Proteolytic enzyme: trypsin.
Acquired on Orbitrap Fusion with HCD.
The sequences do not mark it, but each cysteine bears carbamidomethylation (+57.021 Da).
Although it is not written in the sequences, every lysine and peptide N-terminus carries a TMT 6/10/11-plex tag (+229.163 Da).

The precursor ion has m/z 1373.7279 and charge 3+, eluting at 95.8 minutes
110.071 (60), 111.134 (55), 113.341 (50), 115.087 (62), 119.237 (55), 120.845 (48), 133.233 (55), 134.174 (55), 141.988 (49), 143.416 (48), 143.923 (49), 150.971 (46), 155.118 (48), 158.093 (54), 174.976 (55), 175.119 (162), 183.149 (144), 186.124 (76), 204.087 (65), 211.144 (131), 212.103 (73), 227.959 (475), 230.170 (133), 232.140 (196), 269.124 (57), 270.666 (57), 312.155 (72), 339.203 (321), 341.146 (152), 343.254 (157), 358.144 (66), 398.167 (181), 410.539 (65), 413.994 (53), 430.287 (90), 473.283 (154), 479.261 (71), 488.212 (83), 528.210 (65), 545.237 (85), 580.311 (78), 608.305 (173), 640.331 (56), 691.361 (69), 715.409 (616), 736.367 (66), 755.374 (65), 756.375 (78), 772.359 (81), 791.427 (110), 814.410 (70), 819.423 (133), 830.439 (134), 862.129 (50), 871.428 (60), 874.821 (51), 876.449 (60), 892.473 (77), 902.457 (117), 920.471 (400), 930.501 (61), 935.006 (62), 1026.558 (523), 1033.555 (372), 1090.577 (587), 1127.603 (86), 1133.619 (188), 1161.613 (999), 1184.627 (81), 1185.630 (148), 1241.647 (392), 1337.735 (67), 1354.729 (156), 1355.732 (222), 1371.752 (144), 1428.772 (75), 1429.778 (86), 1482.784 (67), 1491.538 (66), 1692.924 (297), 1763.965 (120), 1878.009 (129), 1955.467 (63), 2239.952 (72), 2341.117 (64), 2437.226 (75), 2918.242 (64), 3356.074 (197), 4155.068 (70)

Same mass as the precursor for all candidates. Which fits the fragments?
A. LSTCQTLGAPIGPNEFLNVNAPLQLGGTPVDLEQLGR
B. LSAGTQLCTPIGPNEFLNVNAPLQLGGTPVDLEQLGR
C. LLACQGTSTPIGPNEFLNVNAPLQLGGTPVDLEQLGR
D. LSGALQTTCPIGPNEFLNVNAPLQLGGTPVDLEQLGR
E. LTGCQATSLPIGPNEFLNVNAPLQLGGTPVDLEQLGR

A (LSTCQTLGAPIGPNEFLNVNAPLQLGGTPVDLEQLGR).

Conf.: 99%
Matched peaks:
  158.093 y1-NH3
  175.119 y1
  183.149 int(PI-CO)
  211.144 int(PI)
  212.103 int(PN)
  230.170 tag ion
  232.140 y2
  269.124 int(GPN)
  312.155 int(PVD)
  339.203 int(PLQ)
  341.146 int(PNE)
  343.254 b1
  398.167 int(GPNE)
  430.287 b2
  473.283 y4
  479.261 int(PIGPN)
  488.212 int(PNEF)
  608.305 int(PIGPNE)
  691.361 b4
  715.409 y6
  791.427 a5
  819.423 b5
  830.439 y7
  892.473 a6
  902.457 b6-H2O
  920.471 b6
  930.501 y18-H2O^2+
  1026.558 y9
  1033.555 b7
  1090.577 b8
  1127.603 y10
  1133.619 a9
  1161.613 b9
  1184.627 y11
  1241.647 y12
  1354.729 y13
  1355.732 y13 13C
  1371.752 b11
  1428.772 b12
  1429.778 b12 13C
  1482.784 y14
  1692.924 y16
  1763.965 y17
  1878.009 y18